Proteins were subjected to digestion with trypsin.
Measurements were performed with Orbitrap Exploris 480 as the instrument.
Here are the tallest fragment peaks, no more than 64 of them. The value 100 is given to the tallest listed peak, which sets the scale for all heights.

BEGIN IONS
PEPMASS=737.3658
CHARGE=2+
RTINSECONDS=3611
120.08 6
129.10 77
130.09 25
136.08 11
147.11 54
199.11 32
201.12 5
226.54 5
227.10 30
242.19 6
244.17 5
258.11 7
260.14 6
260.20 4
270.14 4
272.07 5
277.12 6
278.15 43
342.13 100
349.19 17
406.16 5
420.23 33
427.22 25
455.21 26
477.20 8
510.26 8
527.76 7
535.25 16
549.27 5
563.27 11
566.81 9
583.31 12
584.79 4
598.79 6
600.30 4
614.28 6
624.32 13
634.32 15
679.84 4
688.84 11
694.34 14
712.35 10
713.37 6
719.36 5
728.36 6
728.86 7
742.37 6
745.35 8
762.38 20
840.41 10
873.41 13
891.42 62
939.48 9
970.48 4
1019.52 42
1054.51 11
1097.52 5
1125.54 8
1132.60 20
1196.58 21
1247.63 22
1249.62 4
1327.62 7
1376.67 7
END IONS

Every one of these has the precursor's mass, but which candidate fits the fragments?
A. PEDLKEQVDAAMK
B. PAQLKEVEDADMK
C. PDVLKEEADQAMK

Select A (PEDLKEQVDAAMK). Matched b and y ions by option: 30 for A, 7 for B and 10 for C.

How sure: 99%
Peak annotations: y1-H2O at 129.10 | y1-NH3 at 130.09 | y1 at 147.11 | a2 at 199.11 | b2 at 227.10 | internal LK at 242.19 | internal EQ at 258.11 | y2-H2O at 260.14 | y2 at 278.15 | b3 at 342.13 | y3 at 349.19 | y4 at 420.23 | a4 at 427.22 | b4 at 455.21 | y9(2+) at 510.26 | b9(2+) at 527.76 | y5 at 535.25 | b10(2+) at 563.27 | y10(2+) at 566.81 | b5 at 583.31 | b11(2+) at 598.79 | y11(2+) at 624.32 | y6 at 634.32 | y12-H2O(2+) at 679.84 | y12(2+) at 688.84 | b6-H2O at 694.34 | b6 at 712.35 | precursor-H2O(2+) at 728.36 | precursor-H2O(2+)+i at 728.86 | y7-NH3 at 745.35 | y7 at 762.38 | b7 at 840.41 | y8-H2O at 873.41 | y8 at 891.42 | b8 at 939.48 | y9 at 1019.52 | b9 at 1054.51 | b10 at 1125.54 | y10 at 1132.60 | b11 at 1196.58 | y11 at 1247.63 | b12 at 1327.62 | y12 at 1376.67